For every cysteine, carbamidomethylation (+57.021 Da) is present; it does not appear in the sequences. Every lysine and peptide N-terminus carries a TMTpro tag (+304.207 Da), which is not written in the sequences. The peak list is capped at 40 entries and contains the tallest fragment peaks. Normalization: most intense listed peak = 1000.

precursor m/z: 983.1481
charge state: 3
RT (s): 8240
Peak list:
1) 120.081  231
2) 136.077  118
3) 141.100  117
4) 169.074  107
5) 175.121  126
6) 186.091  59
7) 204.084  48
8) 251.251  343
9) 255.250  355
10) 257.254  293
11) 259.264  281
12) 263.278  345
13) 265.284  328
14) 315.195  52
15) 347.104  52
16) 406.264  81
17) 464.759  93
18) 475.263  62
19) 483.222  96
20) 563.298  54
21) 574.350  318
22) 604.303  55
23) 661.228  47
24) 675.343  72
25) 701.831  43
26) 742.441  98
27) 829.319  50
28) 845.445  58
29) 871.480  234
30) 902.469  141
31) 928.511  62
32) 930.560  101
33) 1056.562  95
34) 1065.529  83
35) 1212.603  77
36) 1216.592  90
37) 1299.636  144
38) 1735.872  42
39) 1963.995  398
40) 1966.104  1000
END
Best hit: TPAPAEGQCADFVSFYGGLAETAQR (99%)
Mods: only the fixed ones; Molecular formula: C123[13C]7H196N32[15N]2O42S; Precursor error: +2.8 ppm; Matched intensity: 36%; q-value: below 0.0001; Precursor neutral mass: 2946.422 Da; Order not fixed by the main ion series: P2-A3, P4-A5, A10-V13, G18-L19, T22-Q24
Labelled peaks: Imm-F 120.081 | Imm-Y 136.077 | y_1 175.121 | CAD internal 347.104 | b_1 406.264 | y_4 475.263 | PAEGQ internal 483.222 | b_3 574.350 | y_5 604.303 | y_6 675.343 | b_5 742.441 | y_8 845.445 | b_6 871.480 | y_9 902.469 | b_7 928.511 | b_8 1056.562 | y_10 1065.529 | y_11 1212.603 | b_9 1216.592 | y_12 1299.636

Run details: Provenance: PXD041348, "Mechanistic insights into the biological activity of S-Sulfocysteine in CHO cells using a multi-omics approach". The sample under study is from Cricetulus griseus. The protease here was trypsin. The instrument used was timsTOF Pro.